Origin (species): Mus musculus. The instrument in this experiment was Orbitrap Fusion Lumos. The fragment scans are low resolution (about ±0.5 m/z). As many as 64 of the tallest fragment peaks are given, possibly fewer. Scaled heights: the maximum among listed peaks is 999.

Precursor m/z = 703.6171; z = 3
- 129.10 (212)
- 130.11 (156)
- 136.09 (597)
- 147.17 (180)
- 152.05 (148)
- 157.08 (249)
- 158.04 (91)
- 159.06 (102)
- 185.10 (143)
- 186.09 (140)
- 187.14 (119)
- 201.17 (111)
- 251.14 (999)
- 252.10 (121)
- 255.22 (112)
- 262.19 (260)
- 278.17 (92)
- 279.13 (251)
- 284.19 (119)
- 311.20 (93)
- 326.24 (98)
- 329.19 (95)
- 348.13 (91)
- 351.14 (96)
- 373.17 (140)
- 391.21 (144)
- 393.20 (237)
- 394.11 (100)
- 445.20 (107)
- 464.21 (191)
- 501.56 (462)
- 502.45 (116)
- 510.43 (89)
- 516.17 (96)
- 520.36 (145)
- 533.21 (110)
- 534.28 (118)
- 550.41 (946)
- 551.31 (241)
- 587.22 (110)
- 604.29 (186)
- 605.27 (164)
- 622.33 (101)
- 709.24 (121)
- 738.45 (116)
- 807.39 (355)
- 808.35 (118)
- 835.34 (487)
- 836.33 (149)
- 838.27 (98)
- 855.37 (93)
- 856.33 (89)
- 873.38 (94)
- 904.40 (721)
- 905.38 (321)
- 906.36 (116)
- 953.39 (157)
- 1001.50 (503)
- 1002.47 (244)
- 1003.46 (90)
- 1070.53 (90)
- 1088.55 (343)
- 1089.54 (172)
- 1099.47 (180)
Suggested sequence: DYNASASTISPPS[Phospho]SMEEDK [50%]; alternatively DYNASASTISPPSS[Phospho]MEEDK [45%]
Observed mass: 2107.829 Da
Assignments (top candidate): immonium Y 136.09; y1 147.17; a2 251.14; y2 262.19; b2 279.13; y5^2+ 326.24; y3 391.21; b3 393.20; b4 464.21; y9-H3PO4^2+ or y8^2+ 501.56; y4 520.36; b5-H2O 533.21; b5-NH3 534.28; y9^2+ 550.41; b6-H2O 604.29; b6 622.33; b7 709.24; y6 738.45; y7-H3PO4 807.39; y7-H3PO4 isotope 808.35; y8-H3PO4 904.40; y7 905.38; y7 isotope 906.36; y9-H3PO4 1001.50; y10-H3PO4 1088.55; y10-H3PO4 isotope 1089.54; y9 1099.47